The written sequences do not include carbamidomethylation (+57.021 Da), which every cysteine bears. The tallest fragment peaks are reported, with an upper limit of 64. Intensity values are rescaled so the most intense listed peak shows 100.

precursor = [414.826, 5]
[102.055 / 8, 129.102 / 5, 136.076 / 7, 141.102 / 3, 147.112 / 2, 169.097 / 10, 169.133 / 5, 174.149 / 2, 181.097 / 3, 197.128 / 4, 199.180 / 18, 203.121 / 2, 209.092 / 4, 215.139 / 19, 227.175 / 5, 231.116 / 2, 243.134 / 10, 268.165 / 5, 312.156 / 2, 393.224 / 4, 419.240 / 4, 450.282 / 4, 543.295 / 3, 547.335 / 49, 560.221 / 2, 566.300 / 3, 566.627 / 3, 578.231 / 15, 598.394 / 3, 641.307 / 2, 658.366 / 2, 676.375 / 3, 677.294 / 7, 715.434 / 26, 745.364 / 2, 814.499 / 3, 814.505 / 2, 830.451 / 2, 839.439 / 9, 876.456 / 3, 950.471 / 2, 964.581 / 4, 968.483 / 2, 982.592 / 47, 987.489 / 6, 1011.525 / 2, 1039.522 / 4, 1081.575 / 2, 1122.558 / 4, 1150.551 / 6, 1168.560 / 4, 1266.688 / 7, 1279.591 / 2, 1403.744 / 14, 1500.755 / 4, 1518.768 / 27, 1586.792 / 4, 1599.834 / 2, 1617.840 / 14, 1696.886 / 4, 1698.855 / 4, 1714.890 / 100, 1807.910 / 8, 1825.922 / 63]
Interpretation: LLEPVDHGKIEYEPFRK
Confidence: confident, 99%
Alternative assignments: none close
Modifications: none | Molecular formula: C96H148N24O27 | Explained intensity: 65% | Cleavages seen: 13 of 16 | Measured neutral mass: 2069.094 Da | Order not fixed by the main ion series: G8-K9, F15-R16
Ions assigned:
[102.055 / 8 <imm(E)>, 129.102 / 5 <y1-H2O>, 136.076 / 7 <imm(Y)>, 141.102 / 3 <?>, 147.112 / 2 <y1>, 169.097 / 10 <?>, 169.133 / 5 <PV-CO internal>, 174.149 / 2 <?>, 181.097 / 3 <?>, 197.128 / 4 <PV internal>, 199.180 / 18 <a2>, 203.121 / 2 <?>, 209.092 / 4 <?>, 215.139 / 19 <LE-CO internal>, 227.175 / 5 <b2>, 231.116 / 2 <?>, 243.134 / 10 <LE internal>, 268.165 / 5 <?>, 312.156 / 2 <PVD internal>, 393.224 / 4 <?>, 419.240 / 4 <?>, 450.282 / 4 <y3>, 543.295 / 3 <?>, 547.335 / 49 <y4>, 560.221 / 2 <?>, 566.300 / 3 <?>, 566.627 / 3 <?>, 578.231 / 15 <?>, 598.394 / 3 <?>, 641.307 / 2 <?>, 658.366 / 2 <y5-H2O>, 676.375 / 3 <y5>, 677.294 / 7 <?>, 715.434 / 26 <?>, 745.364 / 2 <?>, 814.499 / 3 <?>, 814.505 / 2 <?>, 830.451 / 2 <?>, 839.439 / 9 <y6>, 876.456 / 3 <?>, 950.471 / 2 <y7-H2O>, 964.581 / 4 <?>, 968.483 / 2 <y7>, 982.592 / 47 <?>, 987.489 / 6 <?>, 1011.525 / 2 <?>, 1039.522 / 4 <?>, 1081.575 / 2 <y8>, 1122.558 / 4 <?>, 1150.551 / 6 <?>, 1168.560 / 4 <?>, 1266.688 / 7 <y10>, 1279.591 / 2 <?>, 1403.744 / 14 <y11>, 1500.755 / 4 <y12-H2O>, 1518.768 / 27 <y12>, 1586.792 / 4 <?>, 1599.834 / 2 <y13-H2O>, 1617.840 / 14 <y13>, 1696.886 / 4 <y14-H2O>, 1698.855 / 4 <?>, 1714.890 / 100 <y14>, 1807.910 / 8 <?>, 1825.922 / 63 <y15-H2O>]

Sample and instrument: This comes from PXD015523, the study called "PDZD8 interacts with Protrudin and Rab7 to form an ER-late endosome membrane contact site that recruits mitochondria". The biological material was derived from Homo sapiens. The study identifies interaction partners of the ER protein PDZD8 and of Protrudin (ZFYVE27) to characterise an ER–late endosome membrane contact site. Endogenous proteins were immunoprecipitated from crosslinked HCT116 cells with anti-PDZD8 or anti-Protrudin antibodies, or without antibody as control, in three biological replicates each, and analysed by label-free mass spectrometry. DSP-crosslinked HCT116 lysates; antibody pull-down on protein G magnetic beads, on-column trypsin digestion, C18 StageTips; 50 cm PepMap column, 140 min gradient, Q Exactive Plus, data-dependent top-10 HCD; MaxQuant/Andromeda peak lists. The sample: strain: HCT116; material: cells; treatment: DSP crosslinking; extract: immunoprecipitation, on-bead tryptic digest. Digested with trypsin. For these measurements the instrument was Q Exactive Plus. These are deconvoluted peaks, so an ion of higher charge, the precursor included, can appear at its 1+ m/z.